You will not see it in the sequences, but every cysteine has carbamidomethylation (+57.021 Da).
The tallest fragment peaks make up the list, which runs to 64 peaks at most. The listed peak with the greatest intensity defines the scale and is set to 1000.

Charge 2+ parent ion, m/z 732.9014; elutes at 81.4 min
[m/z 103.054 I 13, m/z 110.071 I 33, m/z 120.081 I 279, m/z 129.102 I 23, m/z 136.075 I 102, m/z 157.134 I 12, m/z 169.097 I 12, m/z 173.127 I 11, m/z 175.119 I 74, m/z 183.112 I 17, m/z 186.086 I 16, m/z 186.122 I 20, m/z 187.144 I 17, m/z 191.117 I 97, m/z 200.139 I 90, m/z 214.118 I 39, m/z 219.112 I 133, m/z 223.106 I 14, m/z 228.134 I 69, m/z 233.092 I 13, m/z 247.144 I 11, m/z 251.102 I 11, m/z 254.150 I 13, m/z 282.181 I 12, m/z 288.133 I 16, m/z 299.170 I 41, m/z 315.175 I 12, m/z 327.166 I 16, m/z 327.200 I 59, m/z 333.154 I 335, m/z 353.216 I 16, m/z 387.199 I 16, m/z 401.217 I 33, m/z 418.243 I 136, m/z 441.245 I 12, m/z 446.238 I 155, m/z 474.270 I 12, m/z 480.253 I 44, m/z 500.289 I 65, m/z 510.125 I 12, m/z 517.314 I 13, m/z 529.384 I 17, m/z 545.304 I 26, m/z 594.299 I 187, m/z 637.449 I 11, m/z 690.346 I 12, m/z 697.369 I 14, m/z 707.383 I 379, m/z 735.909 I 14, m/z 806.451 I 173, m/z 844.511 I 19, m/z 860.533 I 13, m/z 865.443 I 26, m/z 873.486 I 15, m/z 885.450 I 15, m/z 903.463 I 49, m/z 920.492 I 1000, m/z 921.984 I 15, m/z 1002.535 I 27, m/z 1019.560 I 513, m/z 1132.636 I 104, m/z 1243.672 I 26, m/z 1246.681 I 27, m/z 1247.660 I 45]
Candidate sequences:
#1 FANLVNVINFSAR (near certain)
Formula: C67H105N19O18
Error: -0.2 ppm
Intensity explained: 83%
Cleavages seen: 9 of 12
Protein: Dynein, axonemal, heavy chain 3, isoform D (Dnah3, Q9VZ77)
Residues: 2311-2323
Observed mass: 1463.788 Da
Order not shown by the fragments: F1-A2, F10-A12
Labelled peaks: 120.081 (immonium F); 175.119 (y1); 186.086 (int(AN)); 186.122 (int(VN-CO)); 191.117 (a2); 200.139 (int(NL-CO)); 214.118 (int(VN)); 219.112 (b2); 228.134 (int(NL)); 299.170 (int(ANL)); 315.175 (y3-H2O); 327.200 (int(NLV)); 333.154 (b3); 418.243 (a4); 441.245 (int(NLVN)); 446.238 (b4); 474.270 (int(VINF)); 480.253 (y4); 517.314 (a5); 545.304 (b5); 594.299 (y5); 690.346 (y6-NH3); 707.383 (y6); 806.451 (y7); 903.463 (y8-NH3); 920.492 (y8); 1002.535 (y9-NH3); 1019.560 (y9); 1246.681 (y11)

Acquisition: Sample organism: Drosophila melanogaster. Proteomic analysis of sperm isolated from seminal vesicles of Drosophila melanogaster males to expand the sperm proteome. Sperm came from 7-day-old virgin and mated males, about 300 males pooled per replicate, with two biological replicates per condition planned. Sample details: strain: w1118; material: sperm from seminal vesicles; time: 7 days old; medium: cornmeal medium. Proteolysis was carried out with trypsin. MS used: Q Exactive.